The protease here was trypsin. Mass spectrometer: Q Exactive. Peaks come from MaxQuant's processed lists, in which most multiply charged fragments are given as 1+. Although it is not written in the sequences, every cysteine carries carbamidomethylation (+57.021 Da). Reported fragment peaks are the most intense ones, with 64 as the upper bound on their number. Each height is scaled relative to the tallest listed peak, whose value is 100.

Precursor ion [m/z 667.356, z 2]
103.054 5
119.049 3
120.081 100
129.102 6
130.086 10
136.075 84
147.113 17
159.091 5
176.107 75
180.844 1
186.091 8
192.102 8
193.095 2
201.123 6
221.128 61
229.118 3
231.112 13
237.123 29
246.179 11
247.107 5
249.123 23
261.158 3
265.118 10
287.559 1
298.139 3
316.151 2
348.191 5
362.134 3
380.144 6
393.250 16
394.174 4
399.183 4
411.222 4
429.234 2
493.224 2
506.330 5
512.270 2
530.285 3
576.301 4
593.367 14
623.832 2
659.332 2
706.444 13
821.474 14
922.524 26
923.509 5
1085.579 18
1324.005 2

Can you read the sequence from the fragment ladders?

Converting the precursor at m/z 667.356 (2+) to neutral mass gives 1332.697 Da.

We read the y series from the C-terminus, starting from water plus a proton (19.018):
y1 147.113: +128.095 = K
y2 246.179: +99.066 = V
y3 393.250: +147.071 = F
y4 506.330: +113.080 = L/I
y5 593.367: +87.037 = S
y6 706.444: +113.077 = L/I
y7 821.474: +115.030 = D
y8 922.524: +101.050 = T
y9 1085.579: +163.055 = Y
The gap from the last y ion to the whole peptide (MH+) is 248.13, which corresponds to a mass that would fit F + T

That gives {248.13}YTDLSLFVK; these steps do not settle the rest. L = Leu or Ile.

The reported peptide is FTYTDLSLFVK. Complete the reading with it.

248.13: FT, 248.116 by calculation
Calculated mass 1332.697 Da; observed 1332.697 Da.

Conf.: 99%
Fragment matches:
- 120.081: immonium F
- 129.102: y1-H2O+
- 130.086: y1-NH3+
- 136.075: immonium Y
- 147.113: y1+
- 201.123: internal-LS
- 221.128: a2+
- 229.118: internal-DL
- 231.112: b2-H2O+
- 237.123: internal-TY-CO
- 246.179: y2+
- 247.107: internal-TY-H2O
- 249.123: b2+
- 261.158: internal-LF
- 265.118: internal-TY
- 298.139: internal-DLS-H2O
- 316.151: internal-DLS
- 348.191: internal-SLF
- 362.134: internal-YTD-H2O
- 380.144: internal-YTD
- 393.250: y3+
- 394.174: b3-H2O+
- 429.234: internal-DLSL
- 493.224: internal-YTDL
- 506.330: y4+
- 593.367: y5+
- 706.444: y6+
- 821.474: y7+
- 922.524: y8+
- 1085.579: y9+